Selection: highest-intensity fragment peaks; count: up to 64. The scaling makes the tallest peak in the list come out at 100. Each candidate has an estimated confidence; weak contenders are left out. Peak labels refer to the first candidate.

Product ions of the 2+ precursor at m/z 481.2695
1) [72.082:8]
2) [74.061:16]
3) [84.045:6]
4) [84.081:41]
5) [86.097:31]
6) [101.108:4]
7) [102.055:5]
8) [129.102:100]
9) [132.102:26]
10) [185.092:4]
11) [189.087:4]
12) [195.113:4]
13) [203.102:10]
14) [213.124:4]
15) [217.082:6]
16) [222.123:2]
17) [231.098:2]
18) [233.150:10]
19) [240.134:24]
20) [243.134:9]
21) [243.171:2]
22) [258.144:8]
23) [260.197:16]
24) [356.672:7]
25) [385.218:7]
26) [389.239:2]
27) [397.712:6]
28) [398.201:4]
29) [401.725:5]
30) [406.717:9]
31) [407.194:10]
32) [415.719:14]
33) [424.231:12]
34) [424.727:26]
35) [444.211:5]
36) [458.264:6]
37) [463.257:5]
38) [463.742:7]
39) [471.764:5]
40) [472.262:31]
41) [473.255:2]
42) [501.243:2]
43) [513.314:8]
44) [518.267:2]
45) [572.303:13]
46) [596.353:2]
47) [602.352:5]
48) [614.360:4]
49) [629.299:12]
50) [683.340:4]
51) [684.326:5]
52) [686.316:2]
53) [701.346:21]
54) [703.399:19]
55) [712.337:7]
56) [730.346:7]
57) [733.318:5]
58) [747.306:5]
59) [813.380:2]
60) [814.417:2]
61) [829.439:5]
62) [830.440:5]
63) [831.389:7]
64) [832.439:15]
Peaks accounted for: [(74.061, "imm T"), (84.045, "imm E-18"), (84.081, "imm K-17"), (86.097, "imm L/I"), (101.108, "a1"), (102.055, "imm E"), (132.102, "y1"), (233.150, "y2"), (240.134, "b2-18"), (258.144, "b2"), (406.717, "b7-18^2"), (415.719, "b7^2"), (458.264, "b4"), (472.262, "parent-18^2"), (596.353, "b5-18"), (614.360, "b5"), (830.440, "b7")]
Putative IDs:
1. KEISRDTL | high
Modified residues: none
Calculated mass: 960.5240 Da
Precursor error: +0.5 ppm
Protein match: Serine/threonine-protein kinase WNK3 (WNK3, Q9BYP7)
Residues: 912-919
Protein's organism: Homo sapiens
Residues the ladder does not order: K1-E2, I3-S4

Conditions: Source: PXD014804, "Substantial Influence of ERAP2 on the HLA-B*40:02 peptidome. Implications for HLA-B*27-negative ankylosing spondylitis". Taxon: Homo sapiens. Sample conditions: strain: HMy2.C1R transfected with HLA-B*40:02; material: B lymphoblastoid cells; extract: HLA class I-bound peptides (W6/32 immunoaffinity, acid elution). Digestion protocol: none (no protease). MS/MS on Q Exactive, fragmentation by HCD.